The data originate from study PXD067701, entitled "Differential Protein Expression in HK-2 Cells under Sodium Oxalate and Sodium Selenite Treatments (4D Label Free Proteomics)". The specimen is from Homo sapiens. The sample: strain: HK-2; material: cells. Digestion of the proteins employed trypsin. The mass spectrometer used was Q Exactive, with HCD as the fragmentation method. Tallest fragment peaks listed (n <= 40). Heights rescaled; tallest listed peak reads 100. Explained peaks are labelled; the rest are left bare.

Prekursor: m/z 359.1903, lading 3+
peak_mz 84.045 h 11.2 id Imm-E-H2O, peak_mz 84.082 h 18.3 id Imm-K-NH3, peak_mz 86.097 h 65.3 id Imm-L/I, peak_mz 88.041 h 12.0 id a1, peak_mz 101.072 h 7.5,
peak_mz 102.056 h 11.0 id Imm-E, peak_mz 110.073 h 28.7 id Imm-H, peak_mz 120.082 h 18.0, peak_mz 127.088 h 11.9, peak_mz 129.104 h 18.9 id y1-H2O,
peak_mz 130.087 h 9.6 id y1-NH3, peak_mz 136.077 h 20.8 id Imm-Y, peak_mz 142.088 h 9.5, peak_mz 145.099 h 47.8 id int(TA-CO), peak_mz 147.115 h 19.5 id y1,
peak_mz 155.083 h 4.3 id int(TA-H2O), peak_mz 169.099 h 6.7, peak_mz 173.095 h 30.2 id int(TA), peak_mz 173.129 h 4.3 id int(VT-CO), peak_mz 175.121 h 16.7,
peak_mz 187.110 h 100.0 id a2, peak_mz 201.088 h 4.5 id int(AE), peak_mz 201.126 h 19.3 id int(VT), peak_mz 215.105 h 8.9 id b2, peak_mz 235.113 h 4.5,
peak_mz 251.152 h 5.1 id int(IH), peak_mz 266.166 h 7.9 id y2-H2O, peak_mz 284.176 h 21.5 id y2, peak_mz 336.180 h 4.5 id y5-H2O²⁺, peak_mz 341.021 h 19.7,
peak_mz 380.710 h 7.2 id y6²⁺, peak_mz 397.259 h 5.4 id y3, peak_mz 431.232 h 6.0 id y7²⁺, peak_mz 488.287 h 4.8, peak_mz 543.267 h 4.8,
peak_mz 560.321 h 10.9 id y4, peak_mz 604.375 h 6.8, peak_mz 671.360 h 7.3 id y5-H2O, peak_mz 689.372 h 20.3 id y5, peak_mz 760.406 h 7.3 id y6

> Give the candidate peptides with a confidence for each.
DVTAEYIHK 99%

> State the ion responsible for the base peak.
Assignment for m/z 187.110: a2, i.e. the first 2 residues (DV), charge 1+, minus CO.